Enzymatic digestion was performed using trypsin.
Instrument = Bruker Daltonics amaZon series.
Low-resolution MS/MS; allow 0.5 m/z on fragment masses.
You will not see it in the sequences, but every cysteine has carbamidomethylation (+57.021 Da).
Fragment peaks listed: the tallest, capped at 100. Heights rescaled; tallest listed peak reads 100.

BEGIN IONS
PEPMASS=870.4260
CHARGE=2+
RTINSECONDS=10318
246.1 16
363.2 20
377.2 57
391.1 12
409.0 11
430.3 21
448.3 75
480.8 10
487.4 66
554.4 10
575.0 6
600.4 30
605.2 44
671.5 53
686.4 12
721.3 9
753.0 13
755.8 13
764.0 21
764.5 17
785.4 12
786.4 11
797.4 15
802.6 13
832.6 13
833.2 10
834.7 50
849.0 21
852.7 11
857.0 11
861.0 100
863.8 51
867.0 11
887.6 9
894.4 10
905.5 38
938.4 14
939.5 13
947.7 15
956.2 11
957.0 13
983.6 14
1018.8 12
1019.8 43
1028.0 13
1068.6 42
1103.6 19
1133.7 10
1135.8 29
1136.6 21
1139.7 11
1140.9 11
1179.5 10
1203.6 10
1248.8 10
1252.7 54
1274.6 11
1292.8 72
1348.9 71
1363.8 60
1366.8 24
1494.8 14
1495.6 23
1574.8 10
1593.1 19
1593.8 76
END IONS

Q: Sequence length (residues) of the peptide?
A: A total of 15 residues.

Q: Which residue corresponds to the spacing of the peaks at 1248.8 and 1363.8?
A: The difference is 115.0, which corresponds to aspartate (D), residue mass 115.0.

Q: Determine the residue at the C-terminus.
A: Lysine, symbol K.

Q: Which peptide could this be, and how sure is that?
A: NVYDIDSMQLIAMVK
Confidence: very strong
Other possibilities: none found

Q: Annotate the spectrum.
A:
246.1  y2
377.2  y3 or b3
430.3  y4-H2O
448.3  y4
605.2  b5
764.0  y13 2+
802.6  y7
861.0  parent-H2O 2+
938.4  b8
1135.8  y10
1136.6  y10 iso1
1179.5  b10
1248.8  y11
1274.6  b11-H2O
1292.8  b11
1363.8  y12
1494.8  b13
1593.8  b14